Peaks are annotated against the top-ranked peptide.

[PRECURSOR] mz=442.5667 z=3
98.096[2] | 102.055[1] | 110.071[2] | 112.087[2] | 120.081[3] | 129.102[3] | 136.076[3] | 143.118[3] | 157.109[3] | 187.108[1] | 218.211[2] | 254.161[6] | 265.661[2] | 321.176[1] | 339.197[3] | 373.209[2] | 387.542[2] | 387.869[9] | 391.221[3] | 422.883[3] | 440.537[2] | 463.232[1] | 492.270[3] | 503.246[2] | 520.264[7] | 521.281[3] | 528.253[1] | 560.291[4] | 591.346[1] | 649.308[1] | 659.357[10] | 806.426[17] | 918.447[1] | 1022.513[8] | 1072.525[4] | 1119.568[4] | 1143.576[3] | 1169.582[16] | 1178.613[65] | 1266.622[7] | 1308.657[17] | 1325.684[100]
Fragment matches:
102.055 → imm(E)
110.071 → imm(H)
112.087 → imm(R-NH3)
120.081 → imm(F)
187.108 → b(3)-H2O 2+
254.161 → b(2)
339.197 → y(5) 2+
373.209 → b(3)-H2O
391.221 → b(3)
492.270 → a(4)
520.264 → b(4)
521.281 → y(4)
528.253 → y(8)-NH3 2+
649.308 → b(5)
806.426 → y(6)
918.447 → y(7)-NH3
1072.525 → y(8)
1143.576 → b(9)-NH3
1169.582 → y(9)
1325.684 → p
Sequences that fit:
1. RPHEERQARF, 99%
Elemental formula: C56H88N22O16; Calculated mass: 1324.6749 Da; Precursor error: +2.6 ppm; Matched intensity: 54%; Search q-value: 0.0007; Protein match: Core-binding factor subunit beta (CBFB, Q13951); Taxon: Homo sapiens; Stretches of unproven order: Q7-F10

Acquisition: This one is from Homo sapiens. Conditions of this sample: extract: MHC class I immunoprecipitated peptides. Data were acquired on peptides that had not been treated with a protease. Recorded on orbitrap.